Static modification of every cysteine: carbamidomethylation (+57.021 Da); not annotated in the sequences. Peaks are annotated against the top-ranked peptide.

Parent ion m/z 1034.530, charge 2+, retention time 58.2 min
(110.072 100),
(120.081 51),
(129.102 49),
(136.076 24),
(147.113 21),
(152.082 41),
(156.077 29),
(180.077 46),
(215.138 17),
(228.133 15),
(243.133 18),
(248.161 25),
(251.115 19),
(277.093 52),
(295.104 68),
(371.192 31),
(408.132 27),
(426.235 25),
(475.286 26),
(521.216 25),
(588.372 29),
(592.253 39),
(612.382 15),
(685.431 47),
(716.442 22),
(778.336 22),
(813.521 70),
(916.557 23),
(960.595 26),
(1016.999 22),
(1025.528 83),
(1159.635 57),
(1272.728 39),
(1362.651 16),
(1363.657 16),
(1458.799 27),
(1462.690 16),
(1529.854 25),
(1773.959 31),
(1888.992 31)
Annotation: 147.113 [y1 +K] | 248.161 [y2 +T] | 475.286 [y4 +NL] | 588.372 [y5 +L] | 916.557 [y8 +SLQ] | 1159.635 [y10 +NE] | 1272.728 [y11 +I] | 1458.799 [y12 +W] | 1529.854 [y13 +A] | 1773.959 [y15 +ML] | 1888.992 [y16 +D] | 180.077 [b1 +[Acetyl]-H] | 295.104 [b2 +D] | 129.102 [y1-H2O] | 277.093 [b2-H2O] | 408.132 [b3-H2O] | 521.216 [b4-H2O] | 592.253 [b5-H2O] | 778.336 [b6-H2O] | 1462.690 [b12-H2O] | 152.082 [a1] | 1025.528 [p-H2O++] | 215.138 [int. LT] | 228.133 [int. IN] | 110.072 [immonium H]
Best match: [Acetyl]-HDMLAWINESLQLNLTK
Estimated confidence: firm
Alternative assignments: none found
Modified residues: acetylation on the N-terminus
Chemical formula: C92H146N24O28S
Share of listed intensity explained: 68%
Bonds covered: 11 of 16
Protein's organism: Homo sapiens
Precursor neutral mass: 2067.045 Da
Order taken from the database: M3-L4, N8-E9, S10-Q12, N14-L15

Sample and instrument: The sample analysed here came from Homo sapiens. The peptides come from proteins digested with trypsin. Which fragmentation method? HCD.